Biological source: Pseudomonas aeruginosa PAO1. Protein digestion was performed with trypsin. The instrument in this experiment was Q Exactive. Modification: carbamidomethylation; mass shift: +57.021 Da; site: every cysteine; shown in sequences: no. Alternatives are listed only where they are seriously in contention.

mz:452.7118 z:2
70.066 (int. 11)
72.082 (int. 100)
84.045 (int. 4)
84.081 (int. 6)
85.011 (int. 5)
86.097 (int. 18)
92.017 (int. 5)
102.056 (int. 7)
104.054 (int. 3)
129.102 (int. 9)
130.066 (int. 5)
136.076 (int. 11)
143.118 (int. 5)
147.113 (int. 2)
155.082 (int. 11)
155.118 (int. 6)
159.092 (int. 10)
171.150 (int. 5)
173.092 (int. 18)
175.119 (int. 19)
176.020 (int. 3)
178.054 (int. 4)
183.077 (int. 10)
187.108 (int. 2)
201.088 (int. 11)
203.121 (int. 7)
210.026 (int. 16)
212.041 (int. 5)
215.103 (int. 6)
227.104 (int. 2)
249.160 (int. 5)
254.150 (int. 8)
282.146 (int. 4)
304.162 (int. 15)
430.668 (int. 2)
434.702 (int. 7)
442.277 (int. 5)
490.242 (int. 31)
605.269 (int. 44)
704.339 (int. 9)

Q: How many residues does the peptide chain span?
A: Peptide length = 7 residues.

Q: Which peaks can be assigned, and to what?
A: [(72.082, "imm. V"), (84.045, "imm. E-H2O"), (102.056, "a1"), (159.092, "imm. W"), (173.092, "a2"), (175.119, "y1"), (183.077, "b2-H2O"), (187.108, "VD-CO internal"), (201.088, "b2"), (215.103, "VD internal"), (282.146, "b3-H2O"), (304.162, "y2"), (490.242, "y3"), (605.269, "y4"), (704.339, "y5")]

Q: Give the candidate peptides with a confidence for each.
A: EAVDWER
ID confidence: very high, 99%
Could also be: none found